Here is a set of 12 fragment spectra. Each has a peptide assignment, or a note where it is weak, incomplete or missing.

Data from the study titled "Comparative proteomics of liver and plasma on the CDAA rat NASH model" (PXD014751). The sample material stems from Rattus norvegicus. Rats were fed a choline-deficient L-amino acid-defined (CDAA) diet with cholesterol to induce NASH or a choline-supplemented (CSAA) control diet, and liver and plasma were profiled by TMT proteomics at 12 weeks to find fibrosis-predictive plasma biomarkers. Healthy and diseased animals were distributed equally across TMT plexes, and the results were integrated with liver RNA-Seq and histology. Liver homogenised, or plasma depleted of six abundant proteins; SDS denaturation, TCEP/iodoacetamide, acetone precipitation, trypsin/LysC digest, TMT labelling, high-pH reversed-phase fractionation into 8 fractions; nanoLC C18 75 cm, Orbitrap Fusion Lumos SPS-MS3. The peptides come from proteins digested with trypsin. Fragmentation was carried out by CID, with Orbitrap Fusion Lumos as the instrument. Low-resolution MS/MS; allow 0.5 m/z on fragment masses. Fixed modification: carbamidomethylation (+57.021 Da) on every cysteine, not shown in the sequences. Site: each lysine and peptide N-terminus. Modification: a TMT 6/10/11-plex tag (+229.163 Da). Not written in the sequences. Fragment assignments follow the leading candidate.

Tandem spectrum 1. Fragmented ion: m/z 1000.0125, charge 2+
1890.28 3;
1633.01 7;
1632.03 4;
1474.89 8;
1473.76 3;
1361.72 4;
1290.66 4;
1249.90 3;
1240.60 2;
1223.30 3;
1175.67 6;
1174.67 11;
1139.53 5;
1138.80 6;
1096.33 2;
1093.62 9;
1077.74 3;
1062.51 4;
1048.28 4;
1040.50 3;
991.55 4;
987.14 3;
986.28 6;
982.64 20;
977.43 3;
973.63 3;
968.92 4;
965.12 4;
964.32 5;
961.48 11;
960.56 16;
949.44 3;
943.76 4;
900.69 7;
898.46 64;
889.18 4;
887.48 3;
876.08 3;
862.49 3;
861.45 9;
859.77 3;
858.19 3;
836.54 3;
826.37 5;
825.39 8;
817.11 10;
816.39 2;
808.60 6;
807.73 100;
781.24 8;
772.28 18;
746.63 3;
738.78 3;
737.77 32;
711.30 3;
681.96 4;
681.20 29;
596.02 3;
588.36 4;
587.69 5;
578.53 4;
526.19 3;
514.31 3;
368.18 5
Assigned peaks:
ion	m/z
y2	368.18
y4	526.19
y7	825.39
y7+i	826.37
b6	861.45
b6+i	862.49
b7	960.56
b7+i	961.48
b9	1174.67
b9+i	1175.67
b12	1473.76
b14	1632.03
Shortlist:
1) STQDTVVTLDALSAYW	70%
2) something else	30%

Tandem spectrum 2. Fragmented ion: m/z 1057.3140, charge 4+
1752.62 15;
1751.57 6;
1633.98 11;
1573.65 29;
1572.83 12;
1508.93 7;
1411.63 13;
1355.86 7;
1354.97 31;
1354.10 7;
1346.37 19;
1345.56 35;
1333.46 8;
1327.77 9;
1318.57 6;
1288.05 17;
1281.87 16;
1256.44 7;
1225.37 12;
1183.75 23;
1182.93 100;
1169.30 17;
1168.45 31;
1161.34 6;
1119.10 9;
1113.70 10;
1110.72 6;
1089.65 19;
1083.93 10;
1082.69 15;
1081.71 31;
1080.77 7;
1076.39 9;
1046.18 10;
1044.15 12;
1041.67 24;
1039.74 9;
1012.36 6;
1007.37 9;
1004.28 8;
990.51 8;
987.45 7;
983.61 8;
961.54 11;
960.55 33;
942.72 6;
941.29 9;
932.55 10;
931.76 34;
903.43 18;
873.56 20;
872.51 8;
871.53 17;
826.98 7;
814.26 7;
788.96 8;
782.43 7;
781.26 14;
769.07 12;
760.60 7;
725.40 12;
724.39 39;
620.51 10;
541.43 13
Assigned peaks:
ion	m/z
y9²⁺	541.43
y6	724.39
y6+i	725.40
y13²⁺	769.07
y7	871.53
y7+i	872.51
b6	873.56
y21³⁺	903.43
y16²⁺	931.76
y22³⁺	941.29
b7	960.55
b7+i	961.54
y23³⁺	990.51
b16²⁺	1004.28
y9	1081.71
y9+i	1082.69
y26³⁺	1089.65
b17²⁺	1182.93
b19²⁺	1288.05
b20²⁺	1345.56
y22²⁺	1411.63
b24²⁺	1572.83
b27²⁺	1751.57
Shortlist:
1) DQTVSLSPSLFNPEDFKPLDPTQEPIFPPELLR isolated at M+1	70%
2) DQTVSLSPSLFN(+0.98)PEDFKPLDPTQEPIFPPELLR	10%
3) something else	20%

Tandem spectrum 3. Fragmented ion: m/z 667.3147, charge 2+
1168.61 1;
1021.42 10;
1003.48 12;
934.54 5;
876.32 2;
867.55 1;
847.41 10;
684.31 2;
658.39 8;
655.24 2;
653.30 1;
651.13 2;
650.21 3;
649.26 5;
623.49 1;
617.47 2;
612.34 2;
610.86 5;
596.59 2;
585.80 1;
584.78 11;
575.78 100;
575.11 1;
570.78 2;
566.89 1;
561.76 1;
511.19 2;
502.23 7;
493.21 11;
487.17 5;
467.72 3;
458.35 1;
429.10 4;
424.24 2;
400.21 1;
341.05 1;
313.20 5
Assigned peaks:
ion	m/z
y2	313.20
y4	487.17
precursor-H2O²⁺	658.39
b4	684.31
b5	847.41
b6	934.54
b7-H2O	1003.48
b7	1021.42
Shortlist:
1) NNPEYSSFF	99%

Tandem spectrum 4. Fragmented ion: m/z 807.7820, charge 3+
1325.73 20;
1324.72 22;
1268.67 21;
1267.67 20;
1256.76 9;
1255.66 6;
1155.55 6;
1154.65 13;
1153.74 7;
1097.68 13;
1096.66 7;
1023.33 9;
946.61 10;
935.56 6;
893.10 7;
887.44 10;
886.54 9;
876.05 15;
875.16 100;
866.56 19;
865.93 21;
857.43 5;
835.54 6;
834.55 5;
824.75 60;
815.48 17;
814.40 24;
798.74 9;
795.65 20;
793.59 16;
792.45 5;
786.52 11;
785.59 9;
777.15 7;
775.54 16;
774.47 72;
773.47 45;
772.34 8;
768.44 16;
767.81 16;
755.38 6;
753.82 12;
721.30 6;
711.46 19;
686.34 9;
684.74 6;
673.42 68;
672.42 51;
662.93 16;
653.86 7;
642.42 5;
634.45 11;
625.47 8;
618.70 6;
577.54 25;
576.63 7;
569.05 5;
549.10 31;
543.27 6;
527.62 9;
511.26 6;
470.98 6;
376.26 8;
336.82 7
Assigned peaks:
ion	m/z
y4²⁺	336.82
y1	376.26
y8²⁺	549.10
y9²⁺	577.54
y4	672.42
b5	686.34
b14²⁺	768.44
y5	773.47
b15²⁺	824.75
b16-H2O²⁺	866.56
b16²⁺	875.16
y6	886.54
y8	1096.66
y9	1153.74
b11	1268.67
Shortlist:
1) VNAGDQ(+0.98)PGADLGPLITPQAK	35%
2) VN(+0.98)AGDQPGADLGPLITPQAK	25%
3) VNAGDQPGADLGPLITPQ(+0.98)AK	15%
4) VNAGDQPGADLGPLITPQAK isolated at M+1	5%
5) something else	20%

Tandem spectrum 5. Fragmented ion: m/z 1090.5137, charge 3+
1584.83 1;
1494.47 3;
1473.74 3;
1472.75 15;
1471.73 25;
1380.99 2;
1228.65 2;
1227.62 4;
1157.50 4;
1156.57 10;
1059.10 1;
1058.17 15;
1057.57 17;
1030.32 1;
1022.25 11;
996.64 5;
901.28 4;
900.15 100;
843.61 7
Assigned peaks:
ion	m/z
b11²⁺	843.61
b12²⁺	900.15
b14²⁺	1022.25
b15²⁺ or b6-H2O	1057.57
y10	1156.57
y10+i	1157.50
y11	1227.62
y11+i	1228.65
b21²⁺	1380.99
y13	1471.73
y13+i	1472.75
b23²⁺	1494.47
y14	1584.83
Shortlist:
1) DNKDGSCSAEYIPFAPGDYDVNITY	90%

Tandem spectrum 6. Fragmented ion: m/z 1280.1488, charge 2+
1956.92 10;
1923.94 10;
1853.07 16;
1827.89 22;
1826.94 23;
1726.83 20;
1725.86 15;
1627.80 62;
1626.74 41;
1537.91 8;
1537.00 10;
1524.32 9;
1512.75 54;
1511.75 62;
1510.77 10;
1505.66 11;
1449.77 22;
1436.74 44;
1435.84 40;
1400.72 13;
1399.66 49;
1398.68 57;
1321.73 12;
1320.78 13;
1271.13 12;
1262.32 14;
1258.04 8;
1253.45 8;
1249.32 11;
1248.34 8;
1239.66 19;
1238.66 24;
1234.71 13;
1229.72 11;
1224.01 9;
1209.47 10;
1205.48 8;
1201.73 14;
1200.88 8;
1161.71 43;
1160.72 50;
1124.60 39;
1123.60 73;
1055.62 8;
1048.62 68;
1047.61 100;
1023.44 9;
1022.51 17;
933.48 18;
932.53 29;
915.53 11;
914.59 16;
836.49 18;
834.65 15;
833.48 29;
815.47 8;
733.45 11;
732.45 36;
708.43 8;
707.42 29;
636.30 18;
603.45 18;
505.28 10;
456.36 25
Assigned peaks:
ion	m/z
b2	456.36
y2	505.28
b3	603.45
y3	636.30
y4	707.42
y4+i	708.43
b4	732.45
b4+i	733.45
b5-H2O	815.47
b5	833.48
b5+i	834.65
y5	836.49
b6-H2O	914.59
b6-H2O+i	915.53
b6	932.53
b6+i	933.48
y6	1022.51
y6+i	1023.44
b7	1047.61
b7+i	1048.62
y7	1123.60
y7+i	1124.60
b8	1160.72
b8+i	1161.71
y8	1238.66
y8+i	1239.66
b9	1320.78
b9+i	1321.73
y9	1398.68
y9+i	1399.66
b10	1435.84
b10+i	1436.74
y10	1511.75
y10+i	1512.75
y11	1626.74
y12	1725.86
y13	1826.94
y13+i	1827.89
Shortlist:
1) LLFETVDICDTWEAMEK isolated at M+1	99%

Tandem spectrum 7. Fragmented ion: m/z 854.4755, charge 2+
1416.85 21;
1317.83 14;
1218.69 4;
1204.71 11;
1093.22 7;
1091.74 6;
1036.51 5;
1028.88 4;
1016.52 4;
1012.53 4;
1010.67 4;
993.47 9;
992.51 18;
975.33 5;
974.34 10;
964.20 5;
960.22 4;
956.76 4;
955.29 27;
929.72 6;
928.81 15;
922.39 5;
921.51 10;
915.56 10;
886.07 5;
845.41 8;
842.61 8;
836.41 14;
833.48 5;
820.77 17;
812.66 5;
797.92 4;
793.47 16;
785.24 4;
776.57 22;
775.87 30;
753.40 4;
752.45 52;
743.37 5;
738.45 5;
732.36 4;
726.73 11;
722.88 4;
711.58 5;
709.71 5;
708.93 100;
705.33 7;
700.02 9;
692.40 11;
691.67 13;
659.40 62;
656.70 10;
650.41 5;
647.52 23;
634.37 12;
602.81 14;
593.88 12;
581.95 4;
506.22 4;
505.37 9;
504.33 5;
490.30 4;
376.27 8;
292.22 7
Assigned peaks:
ion	m/z
y2	292.22
b2	490.30
y4	504.33
b4	692.40
b5	793.47
y8	915.56
y9	1016.52
b8	1091.74
b9	1204.71
y11	1218.69
b10	1317.83
b11	1416.85
Shortlist:
1) FLTTTPNSLLVSW	90%

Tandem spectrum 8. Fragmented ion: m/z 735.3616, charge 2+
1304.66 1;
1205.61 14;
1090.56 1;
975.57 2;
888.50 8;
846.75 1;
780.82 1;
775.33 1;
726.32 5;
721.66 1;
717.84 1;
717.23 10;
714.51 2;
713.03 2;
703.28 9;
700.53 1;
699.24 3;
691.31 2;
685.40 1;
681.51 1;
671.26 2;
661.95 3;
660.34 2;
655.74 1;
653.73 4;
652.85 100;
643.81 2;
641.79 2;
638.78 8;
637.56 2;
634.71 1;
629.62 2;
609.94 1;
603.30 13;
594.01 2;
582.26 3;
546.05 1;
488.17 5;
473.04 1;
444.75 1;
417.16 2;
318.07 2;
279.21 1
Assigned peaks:
ion	m/z
y5	582.26
b4	660.34
precursor-H2O²⁺	726.32
b6	888.50
b7	975.57
b8	1090.56
b9	1205.61
b10	1304.66
Shortlist:
1) LTSEDLSDDVF	90%

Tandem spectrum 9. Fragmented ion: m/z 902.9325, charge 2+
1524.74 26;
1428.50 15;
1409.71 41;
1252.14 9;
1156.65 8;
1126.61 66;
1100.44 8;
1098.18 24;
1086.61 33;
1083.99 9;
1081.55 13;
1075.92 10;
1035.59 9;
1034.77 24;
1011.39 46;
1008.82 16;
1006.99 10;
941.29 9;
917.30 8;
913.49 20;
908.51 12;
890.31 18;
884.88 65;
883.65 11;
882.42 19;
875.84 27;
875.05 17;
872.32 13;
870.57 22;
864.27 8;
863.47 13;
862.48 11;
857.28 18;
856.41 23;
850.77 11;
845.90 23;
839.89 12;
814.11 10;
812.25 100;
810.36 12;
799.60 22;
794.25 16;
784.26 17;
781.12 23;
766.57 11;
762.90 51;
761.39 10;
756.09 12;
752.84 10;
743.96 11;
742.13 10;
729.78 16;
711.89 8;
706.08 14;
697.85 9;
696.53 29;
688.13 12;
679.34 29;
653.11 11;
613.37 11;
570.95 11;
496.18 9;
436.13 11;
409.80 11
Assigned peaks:
ion	m/z
y6	679.34
y7	794.25
b7	1011.39
b8	1126.61
b11	1409.71
y13	1428.50
b12	1524.74
Shortlist:
1) FFGPGEFDPSVDVY	90%

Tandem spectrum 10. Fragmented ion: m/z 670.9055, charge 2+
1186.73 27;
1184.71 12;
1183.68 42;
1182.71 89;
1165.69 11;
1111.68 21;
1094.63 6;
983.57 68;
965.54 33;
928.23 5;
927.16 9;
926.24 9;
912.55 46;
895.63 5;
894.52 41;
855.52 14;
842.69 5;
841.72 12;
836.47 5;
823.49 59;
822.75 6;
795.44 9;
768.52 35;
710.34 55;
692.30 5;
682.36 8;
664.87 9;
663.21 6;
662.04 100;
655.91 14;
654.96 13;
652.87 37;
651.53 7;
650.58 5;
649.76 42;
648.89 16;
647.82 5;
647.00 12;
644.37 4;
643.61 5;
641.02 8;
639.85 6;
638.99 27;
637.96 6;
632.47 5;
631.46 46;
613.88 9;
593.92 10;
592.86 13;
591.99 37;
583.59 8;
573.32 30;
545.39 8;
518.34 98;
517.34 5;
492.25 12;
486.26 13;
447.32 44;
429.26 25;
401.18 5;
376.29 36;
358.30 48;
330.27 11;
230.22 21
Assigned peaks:
ion	m/z
a1	330.27
b1 or y1-H2O	358.30
y1	376.29
a2	401.18
b2	429.26
y2	447.32
b3	486.26
y8²⁺	492.25
y3	518.34
a4	545.39
b4	573.32
y4	631.46
y4+i	632.47
precursor-H2O²⁺	662.04
a5	682.36
b5-H2O	692.30
b5	710.34
y5	768.52
a6	795.44
b6	823.49
y6	855.52
b7	894.52
b7+i	895.63
y7	912.55
b8	965.54
y8	983.57
Shortlist:
1) QAGSHIAAK	99%

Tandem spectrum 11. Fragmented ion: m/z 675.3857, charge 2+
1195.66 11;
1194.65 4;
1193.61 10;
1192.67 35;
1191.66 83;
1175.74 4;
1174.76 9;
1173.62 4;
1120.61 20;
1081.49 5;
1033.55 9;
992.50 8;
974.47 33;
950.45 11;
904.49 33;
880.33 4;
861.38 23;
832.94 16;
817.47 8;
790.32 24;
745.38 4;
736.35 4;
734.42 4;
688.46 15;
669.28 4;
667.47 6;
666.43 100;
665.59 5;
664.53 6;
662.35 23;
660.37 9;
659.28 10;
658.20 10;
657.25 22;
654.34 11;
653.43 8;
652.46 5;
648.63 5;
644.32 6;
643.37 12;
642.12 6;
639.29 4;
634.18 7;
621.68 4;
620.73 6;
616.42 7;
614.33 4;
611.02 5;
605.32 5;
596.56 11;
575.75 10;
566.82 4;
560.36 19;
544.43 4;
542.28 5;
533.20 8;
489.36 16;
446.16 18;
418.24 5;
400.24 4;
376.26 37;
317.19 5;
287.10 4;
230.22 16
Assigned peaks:
ion	m/z
b1	317.19
y1	376.26
a2	418.24
b2	446.16
y2	489.36
b3	533.20
y3-H2O	542.28
y3	560.36
b4	662.35
precursor-H2O²⁺	666.43
y4	688.46
b5	790.32
y5	817.47
b6	861.38
y6	904.49
b7	974.47
y7	1033.55
Shortlist:
1) SESEQALK	99%

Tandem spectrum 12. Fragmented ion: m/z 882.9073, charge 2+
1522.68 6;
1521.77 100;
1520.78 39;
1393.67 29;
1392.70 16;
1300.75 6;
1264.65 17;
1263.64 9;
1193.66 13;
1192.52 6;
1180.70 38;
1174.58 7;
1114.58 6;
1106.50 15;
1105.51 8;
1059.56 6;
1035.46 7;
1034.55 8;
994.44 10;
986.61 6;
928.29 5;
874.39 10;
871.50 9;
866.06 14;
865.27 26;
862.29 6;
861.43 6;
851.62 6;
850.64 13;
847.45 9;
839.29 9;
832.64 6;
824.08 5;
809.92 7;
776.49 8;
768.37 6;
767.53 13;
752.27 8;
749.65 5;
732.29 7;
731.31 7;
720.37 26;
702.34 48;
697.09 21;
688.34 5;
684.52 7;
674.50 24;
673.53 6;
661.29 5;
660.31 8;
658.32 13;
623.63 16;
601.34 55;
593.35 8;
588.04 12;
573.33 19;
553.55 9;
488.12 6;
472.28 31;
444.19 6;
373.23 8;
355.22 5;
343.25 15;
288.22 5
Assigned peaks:
ion	m/z
y3-H2O	355.22
y3	373.23
y5	573.33
b3	593.35
y6	660.31
y7	731.31
b7	1034.55
b8	1105.51
b9-H2O	1174.58
b9	1192.52
b10	1263.64
b11	1392.70
b12	1520.78
Shortlist:
1) FESPESQASAEQPE	90%